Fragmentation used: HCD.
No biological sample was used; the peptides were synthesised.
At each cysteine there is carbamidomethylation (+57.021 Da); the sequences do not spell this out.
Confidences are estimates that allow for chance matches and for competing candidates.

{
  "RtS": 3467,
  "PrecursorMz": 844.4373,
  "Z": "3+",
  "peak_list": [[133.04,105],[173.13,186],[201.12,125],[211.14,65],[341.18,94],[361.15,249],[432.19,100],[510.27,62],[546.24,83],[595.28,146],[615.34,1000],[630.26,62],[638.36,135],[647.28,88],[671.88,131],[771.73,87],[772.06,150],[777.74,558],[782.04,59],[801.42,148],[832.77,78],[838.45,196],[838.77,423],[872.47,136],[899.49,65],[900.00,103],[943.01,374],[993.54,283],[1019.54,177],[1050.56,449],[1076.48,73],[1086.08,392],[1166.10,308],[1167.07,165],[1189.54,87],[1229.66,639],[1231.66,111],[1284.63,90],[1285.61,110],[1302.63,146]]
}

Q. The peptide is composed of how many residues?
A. Peptide length = 23 residues.

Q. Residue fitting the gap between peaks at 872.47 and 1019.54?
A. The interval measures 147.07 and matches phenylalanine (F), residue mass 147.07.

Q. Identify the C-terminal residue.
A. That is lysine (K).

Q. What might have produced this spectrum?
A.
- SLCANTSLNDLLPIFAYPHTVGK	confident

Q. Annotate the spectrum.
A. 615.34 is y11++, 1229.66 is y11, 777.74 is y21+++, 1050.56 is y19++, 838.77 is precursor-NH3+++, 1086.08 is y20++, 943.01 is y17++, 1166.10 is y21++, 993.54 is y18++, 361.15 is b3, 838.45 is precursor-H2O+++, 173.13 is a2, 1019.54 is y9, 801.42 is y7, 1302.63 is b12, 872.47 is y8, 638.36 is y6, 671.88 is y12++, 201.12 is b2, 1285.61 is b12-NH3, 133.04 is C(cam) immonium, 432.19 is b4, 1284.63 is b12-H2O, 647.28 is b6, 1189.54 is b11, 546.24 is b5, 1076.48 is b10, 211.14 is LP internal, 899.49 is y16++, 630.26 is b6-NH3, 510.27 is y9++